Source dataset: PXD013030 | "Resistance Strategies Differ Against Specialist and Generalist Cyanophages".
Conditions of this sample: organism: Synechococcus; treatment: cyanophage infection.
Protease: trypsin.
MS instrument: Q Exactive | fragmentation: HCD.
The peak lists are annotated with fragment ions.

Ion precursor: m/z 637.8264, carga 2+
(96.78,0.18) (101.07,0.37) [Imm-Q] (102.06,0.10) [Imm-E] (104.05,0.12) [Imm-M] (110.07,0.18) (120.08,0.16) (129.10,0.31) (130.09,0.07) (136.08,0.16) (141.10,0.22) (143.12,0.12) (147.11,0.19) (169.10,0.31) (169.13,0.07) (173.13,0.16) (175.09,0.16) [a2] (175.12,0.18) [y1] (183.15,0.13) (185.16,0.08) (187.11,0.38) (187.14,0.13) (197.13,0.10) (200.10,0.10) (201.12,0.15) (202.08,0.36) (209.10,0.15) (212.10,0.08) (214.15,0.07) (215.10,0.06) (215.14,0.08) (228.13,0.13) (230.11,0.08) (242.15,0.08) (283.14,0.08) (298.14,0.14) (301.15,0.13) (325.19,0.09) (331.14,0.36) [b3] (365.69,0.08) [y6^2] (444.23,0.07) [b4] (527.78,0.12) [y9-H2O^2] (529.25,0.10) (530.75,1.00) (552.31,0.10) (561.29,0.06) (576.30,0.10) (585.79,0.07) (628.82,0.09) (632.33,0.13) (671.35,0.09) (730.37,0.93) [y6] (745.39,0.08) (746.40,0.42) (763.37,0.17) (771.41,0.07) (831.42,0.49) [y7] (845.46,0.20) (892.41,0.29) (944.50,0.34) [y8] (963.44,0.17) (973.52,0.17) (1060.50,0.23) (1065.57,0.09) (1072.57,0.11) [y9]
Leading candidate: MAQLTPEELSR
P(correct): 0.99
Mods: none
Molecular formula: C53H91N15O19S
Error: +3.6 ppm
Explained intensity: 29%